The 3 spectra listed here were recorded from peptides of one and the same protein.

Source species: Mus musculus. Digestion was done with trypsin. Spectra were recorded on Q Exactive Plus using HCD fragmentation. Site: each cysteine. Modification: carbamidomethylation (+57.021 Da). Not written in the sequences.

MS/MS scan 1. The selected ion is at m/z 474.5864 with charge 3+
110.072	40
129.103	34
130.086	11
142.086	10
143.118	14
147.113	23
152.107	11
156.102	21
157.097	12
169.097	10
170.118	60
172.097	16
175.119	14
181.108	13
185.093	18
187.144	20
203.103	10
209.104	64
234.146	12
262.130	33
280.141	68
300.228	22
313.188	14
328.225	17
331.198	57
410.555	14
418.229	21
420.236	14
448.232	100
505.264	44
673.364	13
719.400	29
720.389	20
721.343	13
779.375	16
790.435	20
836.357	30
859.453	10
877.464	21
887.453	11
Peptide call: HAAPAPSAK(+86.04)SSPSK [probable]
Peak annotations: 147.113 = y1, 234.146 = y2, 331.198 = y3, 418.229 = y4, 505.264 = y5, 719.400 = y6, 790.435 = y7, 877.464 = y8, 209.104 = b2, 280.141 = b3, 448.232 = b5, 129.103 = y1-H2O, 130.086 = y1-NH3, 313.188 = y3-H2O, 157.097 = y3-H2O^2+, 859.453 = y8-H2O, 262.130 = b3-H2O, 181.108 = a2, 420.236 = a5, 169.097 = internal AP, 185.093 = internal PS, 110.072 = Imm-H

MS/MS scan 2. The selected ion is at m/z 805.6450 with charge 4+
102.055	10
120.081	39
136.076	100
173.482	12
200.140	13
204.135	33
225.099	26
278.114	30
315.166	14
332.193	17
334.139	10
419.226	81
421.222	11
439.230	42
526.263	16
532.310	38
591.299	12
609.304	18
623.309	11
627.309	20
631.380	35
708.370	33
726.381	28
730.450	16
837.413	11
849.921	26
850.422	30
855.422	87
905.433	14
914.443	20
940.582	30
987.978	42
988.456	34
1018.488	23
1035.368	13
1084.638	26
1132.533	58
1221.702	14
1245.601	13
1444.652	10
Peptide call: SHK(+86.04)STVEYNIFEGMECHGSPLVVISQGK [probable]
Peak annotations: 204.135 = y2, 332.193 = y3, 419.226 = y4, 532.310 = y5, 631.380 = y6, 730.450 = y7, 940.582 = y9, 1084.638 = y11, 1221.702 = y12, 849.921 = y16^2+, 914.443 = y17^2+, 987.978 = y18^2+, 225.099 = b2, 439.230 = b3, 526.263 = b4, 627.309 = b5, 726.381 = b6, 855.422 = b7, 1018.488 = b8, 1132.533 = b9, 1245.601 = b10, 623.309 = b10^2+, 315.166 = y3-NH3, 905.433 = y17-H2O^2+, 421.222 = b3-H2O, 609.304 = b5-H2O, 708.370 = b6-H2O, 837.413 = b7-H2O, 278.114 = internal YN, 334.139 = internal FEG, 102.055 = Imm-E, 120.081 = Imm-F, 136.076 = Imm-Y, 850.422 = y16^2+ 13C

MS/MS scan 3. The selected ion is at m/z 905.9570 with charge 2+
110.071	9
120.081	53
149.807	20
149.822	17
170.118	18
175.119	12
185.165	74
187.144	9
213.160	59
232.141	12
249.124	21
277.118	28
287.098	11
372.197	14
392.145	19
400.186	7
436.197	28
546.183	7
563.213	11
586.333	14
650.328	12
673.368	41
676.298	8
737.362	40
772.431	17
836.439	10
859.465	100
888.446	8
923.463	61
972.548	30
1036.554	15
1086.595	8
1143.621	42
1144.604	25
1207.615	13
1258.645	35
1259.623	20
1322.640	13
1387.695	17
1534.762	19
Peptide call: IVFEDGNISVSK(+86.04)GM(+15.99)GR [probable]
Peak annotations: 175.119 = y1, 232.141 = y2, 436.197 = y4, 650.328 = y5, 737.362 = y6, 836.439 = y7, 923.463 = y8, 1036.554 = y9, 1207.615 = y11, 1322.640 = y12, 213.160 = b2, 888.446 = b8, 372.197 = y4-CH4SO, 586.333 = y5-CH4SO, 673.368 = y6-CH4SO, 772.431 = y7-CH4SO, 859.465 = y8-CH4SO, 972.548 = y9-CH4SO, 1086.595 = y10-CH4SO, 1143.621 = y11-CH4SO, 1258.645 = y12-CH4SO, 1534.762 = y14-CH4SO, 185.165 = a2, 249.124 = internal FE-CO, 277.118 = internal FE, 287.098 = internal DGN, 392.145 = internal FED, 400.186 = internal DGNI, 120.081 = Imm-F

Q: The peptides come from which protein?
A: Dihydropyrimidinase-related protein 1 (Crmp1, P97427).

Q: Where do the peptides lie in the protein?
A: SHKSTVEYNIFEGMECHGSPLVVISQGK (424-451), IVFEDGNISVSKGMGR (452-467), HAAPAPSAKSSPSK (512-525).

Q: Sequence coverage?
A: In residues: 58 of 572, or 10%.